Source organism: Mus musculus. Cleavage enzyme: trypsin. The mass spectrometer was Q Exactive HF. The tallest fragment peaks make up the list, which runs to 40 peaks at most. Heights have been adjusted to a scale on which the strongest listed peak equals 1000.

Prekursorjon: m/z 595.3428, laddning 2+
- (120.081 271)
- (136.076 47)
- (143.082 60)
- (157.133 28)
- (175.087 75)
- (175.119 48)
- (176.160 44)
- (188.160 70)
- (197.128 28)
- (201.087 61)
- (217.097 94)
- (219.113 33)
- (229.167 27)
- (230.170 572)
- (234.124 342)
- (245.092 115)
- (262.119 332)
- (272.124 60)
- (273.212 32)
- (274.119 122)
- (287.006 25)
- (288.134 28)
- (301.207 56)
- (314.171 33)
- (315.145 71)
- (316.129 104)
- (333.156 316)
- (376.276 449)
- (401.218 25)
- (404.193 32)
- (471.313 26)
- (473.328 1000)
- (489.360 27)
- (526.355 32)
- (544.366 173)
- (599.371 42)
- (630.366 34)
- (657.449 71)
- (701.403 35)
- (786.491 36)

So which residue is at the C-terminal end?
K (lysine).

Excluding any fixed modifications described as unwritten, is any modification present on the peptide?
Yes, a TMT 6/10/11-plex tag on K9.

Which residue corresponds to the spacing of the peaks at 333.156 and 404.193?
Observed difference: 71.037. Matching residue: alanine (A). Residue mass: 71.037.

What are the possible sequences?
1. NFAAELAPK(+229.16), probability 0.99

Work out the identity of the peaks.
473.328 = y2, 230.170 = whole tag, 376.276 = y1, 234.124 = a2, 262.119 = b2, 333.156 = b3, 120.081 = imm(F), 544.366 = y3, 245.092 = b2-NH3, 316.129 = b3-NH3, 657.449 = y4, 315.145 = b3-H2O, 201.087 = AE internal, 143.082 = AA internal, 272.124 = AAE internal, 786.491 = y5, 219.113 = FA internal, 314.171 = AEL internal, 404.193 = b4, 526.355 = y3-H2O

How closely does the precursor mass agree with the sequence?
The m/z calculates to 595.3426, so the error is +0.4 ppm.

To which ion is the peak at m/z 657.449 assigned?
The peak at m/z 657.449 is y4: the last 4 residues (LAPK), charge 1+.

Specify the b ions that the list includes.
b2, b3 and b4.